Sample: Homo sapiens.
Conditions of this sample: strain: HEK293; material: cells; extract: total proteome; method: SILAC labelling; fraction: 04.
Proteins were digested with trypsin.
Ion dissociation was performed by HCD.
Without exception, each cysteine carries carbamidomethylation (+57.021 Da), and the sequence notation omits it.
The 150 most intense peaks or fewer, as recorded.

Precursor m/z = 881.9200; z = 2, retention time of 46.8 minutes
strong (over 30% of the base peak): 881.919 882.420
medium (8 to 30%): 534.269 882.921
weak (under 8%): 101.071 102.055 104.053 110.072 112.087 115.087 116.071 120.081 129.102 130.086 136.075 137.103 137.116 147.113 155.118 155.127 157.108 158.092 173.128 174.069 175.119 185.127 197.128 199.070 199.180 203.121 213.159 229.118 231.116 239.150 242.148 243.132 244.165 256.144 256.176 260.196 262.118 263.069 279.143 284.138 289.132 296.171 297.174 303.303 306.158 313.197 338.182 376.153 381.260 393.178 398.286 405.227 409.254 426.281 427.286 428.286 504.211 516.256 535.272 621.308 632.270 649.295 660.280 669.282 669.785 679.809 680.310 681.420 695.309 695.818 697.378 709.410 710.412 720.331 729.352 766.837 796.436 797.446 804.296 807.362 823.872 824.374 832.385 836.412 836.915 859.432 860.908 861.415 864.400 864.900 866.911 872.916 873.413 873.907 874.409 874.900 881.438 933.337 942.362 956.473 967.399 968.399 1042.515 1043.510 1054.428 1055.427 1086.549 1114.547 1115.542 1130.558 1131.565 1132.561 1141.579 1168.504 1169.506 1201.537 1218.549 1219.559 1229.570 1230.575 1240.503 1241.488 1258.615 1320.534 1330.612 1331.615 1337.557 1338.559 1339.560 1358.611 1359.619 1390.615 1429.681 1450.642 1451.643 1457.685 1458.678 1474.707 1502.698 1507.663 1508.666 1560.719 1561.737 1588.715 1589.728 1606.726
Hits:
#1 VRGLPWSCSADEVMR [secure]
Formula: C74H119N23O23S2 | Error: -2.0 ppm | Protein: Heterogeneous nuclear ribonucleoprotein H2 (HNRNPH2, P55795) | Residues: 15-29 | Organism: Homo sapiens | Measured neutral mass: 1761.825 Da | Order not shown by the fragments: none
Fragment ions: 175.119 (y1), 306.158 (y2), 405.227 (y3), 534.269 (y4), 649.295 (y5), 720.331 (y6), 807.362 (y7), 967.399 (y8), 1054.428 (y9), 1240.503 (y10), 1337.557 (y11), 669.282 (y11²⁺), 1450.642 (y12), 1507.663 (y13), 832.385 (y14²⁺), 256.176 (b2), 313.197 (b3), 426.281 (b4), 709.410 (b6), 796.436 (b7), 956.473 (b8), 1043.510 (b9), 1114.547 (b10), 1229.570 (b11), 1358.611 (b12), 679.809 (b12²⁺), 1457.685 (b13), 1588.715 (b14), 157.108 (y1-H2O), 158.092 (y1-NH3), 289.132 (y2-NH3), 516.256 (y4-H2O), 632.270 (y5-NH3), 1320.534 (y11-NH3), 660.280 (y11-H2O²⁺), 823.872 (y14-NH3²⁺), 239.150 (b2-NH3), 296.171 (b3-NH3), 409.254 (b4-NH3), 398.286 (a4), 681.420 (a6), 1086.549 (a10), 1330.612 (a12), 1429.681 (a13), 1560.719 (a14), 872.916 (parent-H2O²⁺), 873.413 (parent-NH3²⁺), 881.919 (parent²⁺), 203.121 (internal-VM-CO), 229.118 (internal-EV), 231.116 (internal-VM), 256.144 (internal-PW-CO), 284.138 (internal-PW), 102.055 (imm. E), 104.053 (imm. M), 112.087 (imm. R-NH3), 297.174 (b3-NH3 13C), 427.286 (b4 13C), 535.272 (y4 13C), 669.785 (y11²⁺ 13C), 680.310 (b12²⁺ 13C), 710.412 (b6 13C), 797.446 (b7 13C), 824.374 (y14-NH3²⁺ 13C), 882.420 (parent²⁺ 13C), 882.921 (parent²⁺ 13C2), 968.399 (y8 13C), 1055.427 (y9 13C), 1115.542 (b10 13C), 1230.575 (b11 13C), 1331.615 (a12 13C), 1338.559 (y11 13C), 1339.560 (y11 13C2), 1359.619 (b12 13C), 1451.643 (y12 13C), 1458.678 (b13 13C), 1508.666 (y13 13C), 1589.728 (b14 13C)